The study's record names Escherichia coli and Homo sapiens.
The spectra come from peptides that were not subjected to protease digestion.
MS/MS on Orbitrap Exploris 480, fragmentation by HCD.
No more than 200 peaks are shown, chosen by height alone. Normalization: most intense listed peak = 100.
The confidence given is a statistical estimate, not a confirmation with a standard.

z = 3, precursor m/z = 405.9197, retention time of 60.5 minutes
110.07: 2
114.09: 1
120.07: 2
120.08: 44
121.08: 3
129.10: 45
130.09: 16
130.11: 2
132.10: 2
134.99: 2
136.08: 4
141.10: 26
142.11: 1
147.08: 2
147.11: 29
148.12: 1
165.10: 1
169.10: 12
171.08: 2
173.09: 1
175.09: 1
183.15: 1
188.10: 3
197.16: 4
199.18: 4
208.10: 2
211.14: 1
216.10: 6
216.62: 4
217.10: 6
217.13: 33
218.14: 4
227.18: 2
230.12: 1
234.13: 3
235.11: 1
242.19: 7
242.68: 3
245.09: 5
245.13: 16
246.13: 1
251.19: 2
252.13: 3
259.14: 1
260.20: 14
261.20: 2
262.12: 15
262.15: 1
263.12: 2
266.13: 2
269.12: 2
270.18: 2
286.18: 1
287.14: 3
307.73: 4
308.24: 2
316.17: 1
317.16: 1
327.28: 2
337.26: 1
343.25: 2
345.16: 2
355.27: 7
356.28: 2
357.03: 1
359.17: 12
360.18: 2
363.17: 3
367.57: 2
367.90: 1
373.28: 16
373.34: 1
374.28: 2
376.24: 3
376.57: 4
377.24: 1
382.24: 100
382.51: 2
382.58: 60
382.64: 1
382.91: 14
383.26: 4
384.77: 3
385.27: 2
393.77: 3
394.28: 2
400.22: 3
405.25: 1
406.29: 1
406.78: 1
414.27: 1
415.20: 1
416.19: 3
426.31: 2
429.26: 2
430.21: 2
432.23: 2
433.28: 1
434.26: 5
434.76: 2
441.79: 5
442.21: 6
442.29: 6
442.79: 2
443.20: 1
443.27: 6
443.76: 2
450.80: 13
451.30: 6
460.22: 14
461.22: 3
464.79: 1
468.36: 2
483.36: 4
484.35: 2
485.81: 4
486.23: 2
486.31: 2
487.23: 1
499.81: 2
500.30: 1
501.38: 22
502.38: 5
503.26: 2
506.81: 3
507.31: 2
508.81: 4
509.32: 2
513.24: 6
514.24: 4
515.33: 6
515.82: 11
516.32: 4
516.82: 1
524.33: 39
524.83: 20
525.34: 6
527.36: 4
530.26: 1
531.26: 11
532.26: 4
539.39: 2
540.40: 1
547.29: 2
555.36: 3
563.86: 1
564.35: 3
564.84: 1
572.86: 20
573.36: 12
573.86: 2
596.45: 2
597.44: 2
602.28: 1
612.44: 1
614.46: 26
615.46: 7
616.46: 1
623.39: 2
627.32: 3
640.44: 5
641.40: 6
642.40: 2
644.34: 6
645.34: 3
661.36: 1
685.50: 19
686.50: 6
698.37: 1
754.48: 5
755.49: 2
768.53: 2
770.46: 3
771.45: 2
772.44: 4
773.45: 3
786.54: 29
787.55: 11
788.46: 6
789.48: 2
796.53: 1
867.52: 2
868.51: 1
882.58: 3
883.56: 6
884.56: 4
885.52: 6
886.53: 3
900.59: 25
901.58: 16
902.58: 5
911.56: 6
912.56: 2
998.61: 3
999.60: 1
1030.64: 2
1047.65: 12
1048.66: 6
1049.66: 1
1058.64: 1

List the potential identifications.
#1 APFNTALKLLK: 99%

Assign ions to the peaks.
m/z 147.11: y1
m/z 260.20: y2
m/z 373.28: y3
m/z 501.38: y4
m/z 251.19: y4²⁺
m/z 614.46: y5
m/z 307.73: y5²⁺
m/z 685.50: y6
m/z 343.25: y6²⁺
m/z 786.54: y7
m/z 393.77: y7²⁺
m/z 900.59: y8
m/z 450.80: y8²⁺
m/z 1047.65: y9
m/z 524.33: y9²⁺
m/z 572.86: y10²⁺
m/z 382.24: y10³⁺
m/z 169.10: b2
m/z 316.17: b3
m/z 430.21: b4
m/z 531.26: b5
m/z 129.10: y1-H2O
m/z 130.09: y1-NH3
m/z 242.19: y2-H2O
m/z 355.27: y3-H2O
m/z 483.36: y4-H2O
m/z 484.35: y4-NH3
m/z 242.68: y4-NH3²⁺
m/z 597.44: y5-NH3
m/z 768.53: y7-H2O
m/z 384.77: y7-H2O²⁺
m/z 882.58: y8-H2O
m/z 883.56: y8-NH3
m/z 441.79: y8-H2O²⁺
m/z 442.29: y8-NH3²⁺
m/z 515.33: y9-H2O²⁺
m/z 515.82: y9-NH3²⁺
m/z 563.86: y10-H2O²⁺
m/z 564.35: y10-NH3²⁺
m/z 513.24: b5-H2O
m/z 141.10: a2
m/z 503.26: a5
m/z 173.09: internal TA
m/z 188.10: internal NT-CO
m/z 199.18: internal LL-CO
m/z 216.10: internal NT
m/z 217.13: internal PF-CO
m/z 227.18: internal LL
m/z 234.13: internal FN-CO
m/z 245.13: internal PF
m/z 262.12: internal FN
m/z 269.12: internal NTA-H2O
m/z 286.18: internal TAL
m/z 287.14: internal NTA
m/z 345.16: internal FNT-H2O
m/z 359.17: internal PFN
m/z 363.17: internal FNT
m/z 400.22: internal NTAL
m/z 414.27: internal TALK
m/z 426.31: internal ALKL
m/z 460.22: internal PFNT
m/z 468.36: internal LKLL
m/z 644.34: internal PFNTAL
m/z 120.08: imm(F)
m/z 121.08: imm(F) iso1
m/z 130.11: y1-H2O iso1
m/z 142.11: a2 iso1
m/z 148.12: y1 iso1
m/z 218.14: internal PF-CO iso1
m/z 246.13: internal PF iso1
m/z 261.20: y2 iso1
m/z 263.12: internal FN iso1
m/z 308.24: y5²⁺ iso1
m/z 356.28: y3-H2O iso1
m/z 360.18: internal PFN iso1
m/z 374.28: y3 iso1
m/z 382.58: y10³⁺ iso1
m/z 382.91: y10³⁺ iso2
m/z 385.27: y7-H2O²⁺ iso1
m/z 394.28: y7²⁺ iso1
m/z 442.79: y8-NH3²⁺ iso1
m/z 451.30: y8²⁺ iso1
m/z 461.22: internal PFNT iso1
m/z 502.38: y4 iso1
m/z 516.32: y9-NH3²⁺ iso1
m/z 516.82: y9-NH3²⁺ iso2
m/z 524.83: y9²⁺ iso1
m/z 525.34: y9²⁺ iso2
m/z 532.26: b5 iso1
m/z 573.36: y10²⁺ iso1
m/z 573.86: y10²⁺ iso2
m/z 615.46: y5 iso1
m/z 616.46: y5 iso2
m/z 645.34: internal PFNTAL iso1
m/z 686.50: y6 iso1
m/z 787.55: y7 iso1
m/z 884.56: y8-NH3 iso1
m/z 1048.66: y9 iso1